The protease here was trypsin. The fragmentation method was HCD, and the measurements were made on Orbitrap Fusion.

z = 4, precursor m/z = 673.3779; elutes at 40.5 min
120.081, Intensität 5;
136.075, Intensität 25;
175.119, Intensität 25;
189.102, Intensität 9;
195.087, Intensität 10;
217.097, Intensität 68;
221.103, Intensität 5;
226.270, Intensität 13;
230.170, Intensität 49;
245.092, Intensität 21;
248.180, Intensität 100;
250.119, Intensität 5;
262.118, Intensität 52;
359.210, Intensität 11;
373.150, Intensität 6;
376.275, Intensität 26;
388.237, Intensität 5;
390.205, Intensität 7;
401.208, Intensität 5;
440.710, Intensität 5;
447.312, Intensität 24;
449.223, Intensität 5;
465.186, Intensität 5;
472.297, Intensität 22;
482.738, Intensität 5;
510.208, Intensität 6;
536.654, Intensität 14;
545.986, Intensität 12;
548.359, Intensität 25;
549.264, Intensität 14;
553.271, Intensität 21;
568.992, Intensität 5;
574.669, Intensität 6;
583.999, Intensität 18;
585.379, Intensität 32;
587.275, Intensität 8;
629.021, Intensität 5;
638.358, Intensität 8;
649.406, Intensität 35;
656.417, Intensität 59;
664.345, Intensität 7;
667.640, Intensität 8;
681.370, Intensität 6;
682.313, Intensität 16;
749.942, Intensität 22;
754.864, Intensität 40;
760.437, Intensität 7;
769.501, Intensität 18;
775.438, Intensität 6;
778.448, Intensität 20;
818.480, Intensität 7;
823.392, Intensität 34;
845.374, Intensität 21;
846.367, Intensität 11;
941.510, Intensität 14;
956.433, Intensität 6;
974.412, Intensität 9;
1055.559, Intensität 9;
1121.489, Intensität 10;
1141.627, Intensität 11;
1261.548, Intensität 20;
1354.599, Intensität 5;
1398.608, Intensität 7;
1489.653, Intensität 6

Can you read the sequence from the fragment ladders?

Since the precursor at m/z 673.3779 has charge 4+, its neutral mass is 2689.482 Da.

y series, C-terminal end first, starting from the mass of water plus a proton (19.018):
y1 376.275: +357.257 = K(+229.16)
y2 447.312: +71.037 = A
y3 548.359: +101.047 = T
y4 649.406: +101.047 = T
y5 778.448: +129.042 = E
y6 941.510: +163.062 = Y
y7 1055.559: +114.049 = N
Spacing between the final y ion and MH+: 1634.93 = a stretch that the mass alone does not identify

Stepping through the b ions from the N-terminus, beginning from a proton (1.007):
b1 359.210: +358.203 = E with the terminal +229.16
b2 472.297: +113.087 = L/I
b3 585.379: +113.082 = L/I
b4 656.417: +71.038 = A
b5 769.501: +113.084 = L/I
b(n) 1141.627: +372.126 = a stretch that the mass alone does not identify

Across the two ladders, b 1141.627 to the complement of y 1055.559: 494.31 = a gap (could be H + K(+229.16), in either order)

So far the sequence reads [TMT6plex]-ELLAL[gap 372.126][gap 494.31]NYETTAK[TMT6plex], with masses in place of the unread parts. Each L may be isoleucine.

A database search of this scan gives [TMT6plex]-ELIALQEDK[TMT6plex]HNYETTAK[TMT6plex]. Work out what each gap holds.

372.126 Da is QED, whose residues add up to 372.128.
494.31 Da is K[TMT6plex]H, whose residues add up to 494.317.
The whole peptide comes to 2689.490 Da, against 2689.482 measured.

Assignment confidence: confident
Ions assigned: 136.075 Imm-Y; 230.170 tag ion; 359.210 b1; 376.275 y1; 447.312 y2; 472.297 b2; 545.986 b10+++; 548.359 y3; 583.999 b11+++; 585.379 b3; 638.358 b12+++; 649.406 y4; 656.417 b4; 681.370 b13+++; 749.942 b9++; 760.437 y5-H2O; 769.501 b5; 775.438 y9++; 778.448 y5; 818.480 b10++; 941.510 y6; 1055.559 y7; 1141.627 b8